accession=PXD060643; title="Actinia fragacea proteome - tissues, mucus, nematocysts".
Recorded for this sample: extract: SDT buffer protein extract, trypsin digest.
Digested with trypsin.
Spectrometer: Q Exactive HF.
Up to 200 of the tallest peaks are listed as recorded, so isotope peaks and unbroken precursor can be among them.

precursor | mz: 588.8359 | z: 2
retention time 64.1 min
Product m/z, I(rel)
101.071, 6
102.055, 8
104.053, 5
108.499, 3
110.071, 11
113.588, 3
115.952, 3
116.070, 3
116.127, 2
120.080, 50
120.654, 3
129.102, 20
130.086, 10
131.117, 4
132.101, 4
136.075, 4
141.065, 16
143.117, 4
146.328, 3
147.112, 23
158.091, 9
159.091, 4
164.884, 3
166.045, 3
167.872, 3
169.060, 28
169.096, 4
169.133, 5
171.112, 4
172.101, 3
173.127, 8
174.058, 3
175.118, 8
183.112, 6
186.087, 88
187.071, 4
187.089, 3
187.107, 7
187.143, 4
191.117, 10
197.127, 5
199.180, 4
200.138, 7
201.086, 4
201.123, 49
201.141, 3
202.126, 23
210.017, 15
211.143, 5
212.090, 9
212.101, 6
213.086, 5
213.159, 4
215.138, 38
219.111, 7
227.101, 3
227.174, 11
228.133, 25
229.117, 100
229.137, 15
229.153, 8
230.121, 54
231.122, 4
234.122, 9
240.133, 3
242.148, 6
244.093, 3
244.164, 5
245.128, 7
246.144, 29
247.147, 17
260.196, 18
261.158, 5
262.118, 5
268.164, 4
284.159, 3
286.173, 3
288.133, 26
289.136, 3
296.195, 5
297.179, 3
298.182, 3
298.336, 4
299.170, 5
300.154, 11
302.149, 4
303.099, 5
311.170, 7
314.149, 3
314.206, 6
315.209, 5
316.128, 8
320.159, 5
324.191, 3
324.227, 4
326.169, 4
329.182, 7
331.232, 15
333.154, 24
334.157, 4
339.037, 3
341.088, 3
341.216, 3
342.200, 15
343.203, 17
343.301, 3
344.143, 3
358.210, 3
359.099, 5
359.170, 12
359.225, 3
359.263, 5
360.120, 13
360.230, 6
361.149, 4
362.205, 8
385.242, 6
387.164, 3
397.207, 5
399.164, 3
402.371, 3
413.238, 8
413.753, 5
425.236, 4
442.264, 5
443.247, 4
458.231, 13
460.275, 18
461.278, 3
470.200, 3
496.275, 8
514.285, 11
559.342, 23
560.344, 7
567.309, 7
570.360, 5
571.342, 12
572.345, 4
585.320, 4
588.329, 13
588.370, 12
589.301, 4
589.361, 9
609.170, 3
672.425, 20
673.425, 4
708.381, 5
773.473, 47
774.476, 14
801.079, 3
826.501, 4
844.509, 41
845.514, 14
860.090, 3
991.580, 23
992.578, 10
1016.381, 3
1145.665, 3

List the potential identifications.
#1 ANFATLVEAIK (very strong)

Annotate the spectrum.
186.09 b2; 120.08 Imm-F; 773.47 y7; 844.51 y8; 169.06 b2-NH3; 333.15 b3; 559.34 y5; 147.11 y1; 991.58 y9; 672.43 y6; 129.10 y1-H2O; 260.20 y2; 460.28 y4; 342.20 internal-LVE; 331.23 y3; 774.48 y7 M+1; 845.51 y8 M+1; 300.15 internal-VEA; 992.58 y9 M+1; 130.09 y1-NH3; 158.09 a2; 413.24 internal-LVEA; 316.13 b3-NH3; 102.06 Imm-E; 560.34 y5 M+1; 385.24 internal-ATLV; 314.21 y3-NH3; 320.16 internal-FAT; 442.26 y4-H2O; 413.75 y8-H2O²⁺; 334.16 b3 M+1; 673.43 y6 M+1; 302.15 internal-FAT-H2O; 443.25 y4-NH3; 268.16 internal-ATL-H2O; 826.50 y8-H2O; 324.19 internal-LVE-H2O; 187.09 b2 M+1; 461.28 y4 M+1; 286.17 internal-ATL; 387.16 b4-NH3

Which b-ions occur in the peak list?
b2 and b3.

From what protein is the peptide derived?
FACT complex subunit (LOC116303973, A0A6P8IT75, Actinia tenebrosa), residues 123 to 133.

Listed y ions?
y1, y2, y3, y4, y5, y6, y7, y8 and y9.